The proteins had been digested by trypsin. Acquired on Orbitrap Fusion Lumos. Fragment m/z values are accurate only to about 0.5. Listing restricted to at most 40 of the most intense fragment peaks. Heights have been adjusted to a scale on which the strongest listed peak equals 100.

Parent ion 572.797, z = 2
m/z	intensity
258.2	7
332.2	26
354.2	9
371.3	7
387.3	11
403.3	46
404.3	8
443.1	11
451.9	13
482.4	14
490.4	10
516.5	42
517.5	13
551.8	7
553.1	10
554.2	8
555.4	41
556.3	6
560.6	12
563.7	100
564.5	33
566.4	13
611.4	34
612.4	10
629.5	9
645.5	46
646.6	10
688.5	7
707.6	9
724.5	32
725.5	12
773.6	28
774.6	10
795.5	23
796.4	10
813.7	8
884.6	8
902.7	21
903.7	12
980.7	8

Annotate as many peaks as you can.
332.2	y3+
354.2	b3-H2O+
387.3	y7++
403.3	y4+
404.3	y4+ 13C
443.1	y8-H2O++
451.9	y8++
482.4	b4-H2O+
516.5	y5+
517.5	y5+ 13C
563.7	precursor-H2O++
611.4	b5-H2O+
629.5	b5+
645.5	y6+
646.6	y6+ 13C
724.5	b6-H2O+
773.6	y7+
774.6	y7+ 13C
795.5	b7-H2O+
796.4	b7-H2O+ 13C
813.7	b7+
884.6	y8-H2O+
902.7	y8+
903.7	y8+ 13C
980.7	b9-H2O+

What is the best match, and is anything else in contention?
ELEQELANAK 99%

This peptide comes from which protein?
MSP domain-containing protein (SELMODRAFT_271653, D8SK45), residues 194 to 203.

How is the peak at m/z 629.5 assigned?
m/z 629.5 = b5+; the first 5 residues (ELEQE), charge 1+.